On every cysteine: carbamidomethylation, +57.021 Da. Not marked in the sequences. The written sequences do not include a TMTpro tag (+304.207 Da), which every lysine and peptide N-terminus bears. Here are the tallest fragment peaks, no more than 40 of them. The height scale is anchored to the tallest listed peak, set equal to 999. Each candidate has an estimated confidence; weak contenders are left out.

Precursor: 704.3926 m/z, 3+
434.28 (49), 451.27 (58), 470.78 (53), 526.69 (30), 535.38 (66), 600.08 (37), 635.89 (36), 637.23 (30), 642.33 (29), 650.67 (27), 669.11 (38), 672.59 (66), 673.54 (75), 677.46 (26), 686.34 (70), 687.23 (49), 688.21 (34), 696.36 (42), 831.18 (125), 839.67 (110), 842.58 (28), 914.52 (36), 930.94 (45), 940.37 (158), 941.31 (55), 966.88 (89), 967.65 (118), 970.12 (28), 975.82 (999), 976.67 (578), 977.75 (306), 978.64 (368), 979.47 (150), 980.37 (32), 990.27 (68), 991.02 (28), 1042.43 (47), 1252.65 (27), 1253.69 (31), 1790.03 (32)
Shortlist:
1) ETCFAEEGKK [very likely, 90%]
Formula: C74[13C]21H154N16[15N]6O28S; Explained intensity: 16%; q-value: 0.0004; Stretches of unproven order: T2-F4, G8-K9
Fragment matches: [(940.37, "y3"), (831.18, "b9^2+"), (839.67, "y9^2+"), (451.27, "y1"), (941.31, "y3 isotope"), (470.78, "y3^2+"), (1042.43, "b6"), (600.08, "y5^2+"), (842.58, "b4"), (1252.65, "y6-NH3")]

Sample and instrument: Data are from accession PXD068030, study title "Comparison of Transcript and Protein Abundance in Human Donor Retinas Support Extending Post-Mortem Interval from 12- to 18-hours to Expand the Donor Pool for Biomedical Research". The biological material was derived from Homo sapiens. Proteolysis was carried out with trypsin. Acquired on Orbitrap Eclipse with CID. Fragments were measured at unit resolution, so match them within 0.5 m/z.